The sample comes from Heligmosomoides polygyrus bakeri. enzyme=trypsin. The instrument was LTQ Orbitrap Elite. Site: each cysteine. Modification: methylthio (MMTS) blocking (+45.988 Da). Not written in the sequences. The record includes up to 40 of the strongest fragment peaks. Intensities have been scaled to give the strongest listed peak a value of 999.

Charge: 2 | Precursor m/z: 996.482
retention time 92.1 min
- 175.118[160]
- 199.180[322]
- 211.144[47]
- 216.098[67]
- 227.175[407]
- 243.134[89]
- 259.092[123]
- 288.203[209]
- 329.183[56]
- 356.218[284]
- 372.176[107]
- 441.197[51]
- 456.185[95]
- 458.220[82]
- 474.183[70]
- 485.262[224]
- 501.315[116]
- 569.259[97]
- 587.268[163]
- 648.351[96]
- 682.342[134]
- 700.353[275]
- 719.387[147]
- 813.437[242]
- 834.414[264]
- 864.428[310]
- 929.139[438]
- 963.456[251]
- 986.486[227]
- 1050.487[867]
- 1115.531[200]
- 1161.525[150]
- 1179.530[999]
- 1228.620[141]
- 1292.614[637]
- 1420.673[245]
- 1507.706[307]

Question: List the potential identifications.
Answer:
1. LLEESQLESEDAM[Oxidation]NVLR: 99%

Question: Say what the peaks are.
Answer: y1 +R at 175.118, y2 +L at 288.203, y4 +NV at 501.315, y5 +M[Oxidation] at 648.351, y6 +A at 719.387, y7 +D at 834.414, y8 +E at 963.456, y9 +S at 1050.487, y10 +E at 1179.530, y11 +L at 1292.614, y12 +Q at 1420.673, y13 +S at 1507.706, b2 +LL at 227.175, b3 +E at 356.218, b4 +E at 485.262, b6 +SQ at 700.353, b7 +L at 813.437, y9-CH4SO at 986.486, y10-CH4SO at 1115.531, y10-H2O at 1161.525, y11-CH4SO at 1228.620, b6-H2O at 682.342, a2 at 199.180, SQ internal at 216.098, LE internal at 243.134, EE internal at 259.092, SQL internal at 329.183, LEE internal at 372.176, EESQ internal at 474.183